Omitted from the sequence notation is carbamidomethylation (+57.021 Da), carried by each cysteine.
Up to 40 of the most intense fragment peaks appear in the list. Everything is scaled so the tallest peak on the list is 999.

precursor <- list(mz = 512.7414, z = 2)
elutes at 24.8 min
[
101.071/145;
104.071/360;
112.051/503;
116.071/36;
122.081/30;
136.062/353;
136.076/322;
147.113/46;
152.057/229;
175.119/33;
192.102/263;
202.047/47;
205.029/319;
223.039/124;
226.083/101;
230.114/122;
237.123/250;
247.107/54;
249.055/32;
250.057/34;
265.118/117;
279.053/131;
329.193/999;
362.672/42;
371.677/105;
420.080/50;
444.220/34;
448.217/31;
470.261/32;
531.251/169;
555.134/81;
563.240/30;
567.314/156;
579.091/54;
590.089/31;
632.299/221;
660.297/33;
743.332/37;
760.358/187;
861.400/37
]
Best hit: YTQTSDPGR
How sure: almost certain, 99%
Mods: none
Mass error: +6.0 ppm
Matched intensity: 48%
From protein: Regulator of microtubule dynamics protein 3 (RMDN3, Q96TC7)
Species: Homo sapiens
Observed mass: 1023.468 Da
Residues whose order the peaks leave open: P7-G8
Identified fragments: y3 at 329.193, imm Y at 136.076, a2 at 237.123, y6 at 632.299, y7 at 760.358, y5 at 531.251, imm Q at 101.071, int. TQ at 230.114, b2 at 265.118, y7-H2O++ at 371.677, b2-H2O at 247.107, y7-NH3 at 743.332, y8 at 861.400, y4 at 444.220, y1 at 175.119, b5-H2O at 563.240

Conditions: Sample source (organism): Homo sapiens. Recorded for this sample: method: Q Exactive. These are HCD spectra.